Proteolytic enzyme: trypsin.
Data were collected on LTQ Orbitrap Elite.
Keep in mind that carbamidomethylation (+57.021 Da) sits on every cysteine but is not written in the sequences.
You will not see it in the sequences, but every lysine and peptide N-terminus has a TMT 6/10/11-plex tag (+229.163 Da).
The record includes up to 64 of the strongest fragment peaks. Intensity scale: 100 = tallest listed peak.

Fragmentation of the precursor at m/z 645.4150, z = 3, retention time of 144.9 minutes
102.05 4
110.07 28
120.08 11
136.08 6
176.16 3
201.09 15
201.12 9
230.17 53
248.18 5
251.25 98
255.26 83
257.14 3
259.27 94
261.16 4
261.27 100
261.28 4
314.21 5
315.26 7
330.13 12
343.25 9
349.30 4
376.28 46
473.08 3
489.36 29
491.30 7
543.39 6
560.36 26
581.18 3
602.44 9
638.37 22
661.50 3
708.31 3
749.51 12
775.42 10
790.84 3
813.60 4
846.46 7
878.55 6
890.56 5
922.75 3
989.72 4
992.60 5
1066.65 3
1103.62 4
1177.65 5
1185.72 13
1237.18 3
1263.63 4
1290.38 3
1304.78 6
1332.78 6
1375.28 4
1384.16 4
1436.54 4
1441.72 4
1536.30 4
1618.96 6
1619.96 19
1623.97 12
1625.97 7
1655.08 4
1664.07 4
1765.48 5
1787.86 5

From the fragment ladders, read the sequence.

The 3+ precursor at m/z 645.4150 corresponds to a neutral mass of 1933.223 Da.

The y ions, taken from the C-terminus, build up from water plus a proton (19.018):
y1 376.28: +357.26 = K(+229.16)
y2 489.36: +113.08 = L/I
y3 602.44: +113.08 = L/I
y4 749.51: +147.07 = F
y5 878.55: +129.04 = E
y6 992.60: +114.05 = N
From the end of the y ladder to the whole peptide (MH+): 941.63 = residues not identified by this step

b ions: N-terminus first, starting mass one proton (1.007):
b1 343.25: +342.24 = L/I with the terminal +229.16
b3 813.60: +470.35 = a gap (could be K(+229.16) + L/I, in either order)
b? 1185.72: +372.12 = residues not identified by this step
b? 1332.78: +147.06 = F
Step from the final b ion to the whole peptide (MH+ - H2O): 583.44 = residues not identified by this step

From b 813.60, y 992.60 and the neutral mass: 129.04 = E

Sequence with mass gaps: L[gap 470.35]ENEFLLK. Read L as L or I.

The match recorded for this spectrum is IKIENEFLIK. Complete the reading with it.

The gap of 470.35 is K[+229.1629]I, calculated 470.342.
The peptide's calculated mass is 1933.222 Da.

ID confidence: secure
Peaks accounted for:
Imm-E: 102.05
Imm-F: 120.08
intact tag: 230.17
a1: 315.26
b1: 343.25
y1: 376.28
y2: 489.36
y3: 602.44
y4: 749.51
b3: 813.60
y5: 878.55
y6: 992.60
y7-H2O: 1103.62
b6: 1185.72
b7: 1332.78